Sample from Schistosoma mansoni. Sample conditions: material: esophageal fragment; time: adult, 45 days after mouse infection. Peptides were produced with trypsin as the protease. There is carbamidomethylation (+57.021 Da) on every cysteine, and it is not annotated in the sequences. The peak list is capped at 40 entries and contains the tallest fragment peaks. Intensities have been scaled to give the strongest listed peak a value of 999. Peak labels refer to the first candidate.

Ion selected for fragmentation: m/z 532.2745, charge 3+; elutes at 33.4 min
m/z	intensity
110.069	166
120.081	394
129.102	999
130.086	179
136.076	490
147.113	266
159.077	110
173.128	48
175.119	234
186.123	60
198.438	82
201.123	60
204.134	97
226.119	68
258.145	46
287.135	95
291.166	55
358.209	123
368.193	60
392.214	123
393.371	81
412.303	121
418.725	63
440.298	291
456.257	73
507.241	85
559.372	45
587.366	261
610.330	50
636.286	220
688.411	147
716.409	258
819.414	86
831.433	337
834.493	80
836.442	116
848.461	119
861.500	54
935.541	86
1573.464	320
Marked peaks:
y1	147.113
y2	204.134
y3	291.166
y4	392.214
y5	507.241
y6	636.286
b4	440.298
b5	587.366
b6	716.409
b7	831.433
y1-H2O	129.102
y1-NH3	130.086
y2-H2O	186.123
a4	412.303
a5	559.372
a6	688.411
imm F	120.081
Peptide call: RIGLFEDKEDTSGK 99%
Chemical formula: C68H111N19O25; Calculated monoisotopic mass: 1593.7999 Da; Precursor error: +1.1 ppm; Backbone bonds with an ion: 10 of 13; Taxon: Schistosoma mansoni